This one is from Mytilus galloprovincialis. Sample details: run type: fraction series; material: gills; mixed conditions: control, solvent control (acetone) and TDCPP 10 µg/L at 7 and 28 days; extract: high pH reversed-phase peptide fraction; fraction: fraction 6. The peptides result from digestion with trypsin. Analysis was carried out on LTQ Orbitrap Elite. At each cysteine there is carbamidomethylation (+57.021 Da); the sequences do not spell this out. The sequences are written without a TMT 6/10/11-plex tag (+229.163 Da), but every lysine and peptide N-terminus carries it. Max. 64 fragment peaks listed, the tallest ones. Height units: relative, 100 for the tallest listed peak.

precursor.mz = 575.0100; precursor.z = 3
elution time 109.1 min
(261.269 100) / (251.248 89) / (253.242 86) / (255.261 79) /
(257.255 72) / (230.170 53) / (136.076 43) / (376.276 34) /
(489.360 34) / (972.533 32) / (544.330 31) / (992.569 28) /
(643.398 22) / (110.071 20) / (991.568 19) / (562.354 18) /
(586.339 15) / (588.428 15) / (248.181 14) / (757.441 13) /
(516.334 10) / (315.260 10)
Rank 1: SQVVGGTNYVIK, 0.99
Modifications: only the fixed ones; Elemental formula: C72[13C]8H133N17[15N]2O22; Theoretical neutral mass: 1722.0082 Da; Mass error: +0.0 ppm; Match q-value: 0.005; Protein's organism: Mytilus galloprovincialis; Measured neutral mass: 1722.008 Da; Residues whose order the peaks leave open: S1-V3, T7-N8
Interpreted peaks: 376.276 [y1 +K]; 489.360 [y2 +I]; 588.428 [y3 +V]; 544.330 [b3 +SQV]; 643.398 [b4 +V]; 757.441 [b6 +GG]; 972.533 [b8 +TN]; 516.334 [a3]; 136.076 [immonium Y]; 230.170 [cleaved tag]